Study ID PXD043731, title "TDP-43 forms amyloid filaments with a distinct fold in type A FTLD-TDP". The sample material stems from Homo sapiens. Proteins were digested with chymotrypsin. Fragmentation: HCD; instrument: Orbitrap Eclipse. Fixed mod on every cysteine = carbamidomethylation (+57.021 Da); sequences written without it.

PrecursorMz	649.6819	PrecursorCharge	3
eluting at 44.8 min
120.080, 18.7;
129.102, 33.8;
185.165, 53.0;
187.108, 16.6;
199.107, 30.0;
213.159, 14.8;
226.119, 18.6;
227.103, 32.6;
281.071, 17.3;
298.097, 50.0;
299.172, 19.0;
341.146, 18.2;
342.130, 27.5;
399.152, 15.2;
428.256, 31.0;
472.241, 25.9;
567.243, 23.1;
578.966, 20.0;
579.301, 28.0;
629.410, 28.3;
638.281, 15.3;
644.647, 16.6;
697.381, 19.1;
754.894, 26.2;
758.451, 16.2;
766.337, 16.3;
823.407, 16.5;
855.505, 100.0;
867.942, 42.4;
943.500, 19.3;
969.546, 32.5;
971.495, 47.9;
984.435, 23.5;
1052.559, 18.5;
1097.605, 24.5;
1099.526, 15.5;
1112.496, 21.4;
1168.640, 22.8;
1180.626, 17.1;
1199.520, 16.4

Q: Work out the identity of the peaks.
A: 629.41 [y5], 758.45 [y6 +E], 855.51 [y7 +P], 428.26 [y7^2], 969.55 [y8 +N], 1097.61 [y9 +Q], 1168.64 [y10 +A], 697.38 [y13^2 +GPA], 754.89 [y14^2 +D], 867.94 [y16^2 +PE], 578.97 [y16^3], 213.16 [b2 +VI], 185.17 [a2], 226.12 [GPA internal], 341.15 [NPE internal], 342.13 [PED internal], 399.15 [PEDG internal], 567.24 [PEDGPA internal], 579.30 [y16^3 13C]

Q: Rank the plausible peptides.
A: VIPEDGPAAQNPENVKRL
Reliability: secure